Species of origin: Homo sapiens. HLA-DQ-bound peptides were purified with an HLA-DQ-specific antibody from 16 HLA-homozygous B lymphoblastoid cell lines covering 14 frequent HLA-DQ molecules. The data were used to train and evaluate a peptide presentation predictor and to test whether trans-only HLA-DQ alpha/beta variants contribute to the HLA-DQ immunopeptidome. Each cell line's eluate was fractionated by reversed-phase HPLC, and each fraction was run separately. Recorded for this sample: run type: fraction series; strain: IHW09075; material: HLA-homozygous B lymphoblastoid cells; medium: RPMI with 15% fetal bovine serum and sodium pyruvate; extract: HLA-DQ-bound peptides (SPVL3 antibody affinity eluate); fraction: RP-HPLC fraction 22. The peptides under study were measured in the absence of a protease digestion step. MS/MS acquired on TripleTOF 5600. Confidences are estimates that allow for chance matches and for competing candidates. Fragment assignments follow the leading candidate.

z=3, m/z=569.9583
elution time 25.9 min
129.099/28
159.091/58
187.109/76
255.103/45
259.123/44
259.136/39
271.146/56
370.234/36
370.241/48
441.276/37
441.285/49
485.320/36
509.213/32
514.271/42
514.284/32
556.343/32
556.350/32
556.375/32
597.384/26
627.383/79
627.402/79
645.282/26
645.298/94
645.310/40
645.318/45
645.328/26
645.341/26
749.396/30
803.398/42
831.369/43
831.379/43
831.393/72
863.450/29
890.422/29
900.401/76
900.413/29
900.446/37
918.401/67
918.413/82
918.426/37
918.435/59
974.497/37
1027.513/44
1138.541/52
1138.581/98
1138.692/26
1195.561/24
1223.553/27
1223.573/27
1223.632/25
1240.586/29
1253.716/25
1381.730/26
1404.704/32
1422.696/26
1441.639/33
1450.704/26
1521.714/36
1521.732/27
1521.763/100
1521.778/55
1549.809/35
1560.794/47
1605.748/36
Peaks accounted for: y2 +PA = 187.109; y5 +KVA = 485.320; y6 +A = 556.343; y7 +A = 627.383; b4 = 514.271; b5 +M = 645.298; b6 +W = 831.379; b7 +S = 918.413; b10 +YAA = 1223.553; b12 +KV = 1450.704; b13 +A = 1521.763; b2-NH3 = 255.103; b7-H2O = 900.401; a6 = 803.398; a7 = 890.422; a10 = 1195.561; AAKV internal = 370.241; immonium W = 159.091
Putative peptide: DRIEMWSYAAKVAPA
Posterior probability: 99%
Mods: none | Calculated monoisotopic mass: 1706.8450 Da | Source protein: Golgi apparatus protein 1 (GLG1, Q92896) | Protein's organism: Homo sapiens | Measured neutral mass: 1706.853 Da | Stretches of unproven order: D1-E4, K11-V12, P14-A15